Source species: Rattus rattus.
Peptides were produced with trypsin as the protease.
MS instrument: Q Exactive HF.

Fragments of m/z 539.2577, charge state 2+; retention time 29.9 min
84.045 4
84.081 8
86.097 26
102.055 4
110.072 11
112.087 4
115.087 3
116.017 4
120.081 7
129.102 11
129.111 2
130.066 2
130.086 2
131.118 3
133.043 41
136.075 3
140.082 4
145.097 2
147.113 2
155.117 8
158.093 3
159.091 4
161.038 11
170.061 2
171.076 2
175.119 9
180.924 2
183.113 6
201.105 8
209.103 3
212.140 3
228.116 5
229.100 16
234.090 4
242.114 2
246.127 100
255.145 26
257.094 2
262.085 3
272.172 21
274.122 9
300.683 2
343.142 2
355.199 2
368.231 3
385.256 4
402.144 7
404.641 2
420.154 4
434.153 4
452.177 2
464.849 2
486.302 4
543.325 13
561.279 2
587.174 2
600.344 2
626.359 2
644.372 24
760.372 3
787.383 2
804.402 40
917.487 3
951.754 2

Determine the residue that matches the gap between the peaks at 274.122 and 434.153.
The distance between the peaks is 160.031, which fits the residue mass of cysteine (C) with carbamidomethylation, 160.031.

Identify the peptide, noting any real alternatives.
1. C(+57.02)LC(+57.02)TGTLPR: highly likely, 90%

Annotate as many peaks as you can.
175.119 [y1 +R] | 272.172 [y2 +P] | 385.256 [y3 +L] | 486.302 [y4 +T] | 543.325 [y5 +G] | 644.372 [y6 +T] | 804.402 [y7 +C(+57.02)] | 917.487 [y8 +L] | 274.122 [b2 +C(+57.02)L] | 434.153 [b3 +C(+57.02)] | 158.093 [y1-NH3] | 255.145 [y2-NH3] | 368.231 [y3-NH3] | 626.359 [y6-H2O] | 787.383 [y7-NH3] | 133.043 [a1] | 246.127 [a2] | 234.090 [internal C(+57.02)T-CO] | 262.085 [internal C(+57.02)T] | 420.154 [internal C(+57.02)TGT] | 86.097 [immonium L/I] | 112.087 [immonium R-NH3]

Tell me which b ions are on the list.
b2 and b3.

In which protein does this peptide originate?
Mast cell protease 8-like 2 (Mcpt8l2, Q6IE58, Rattus norvegicus), residues 218 to 226; it is shared, with other genes numbering 2.

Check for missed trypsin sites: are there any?
Count: 0.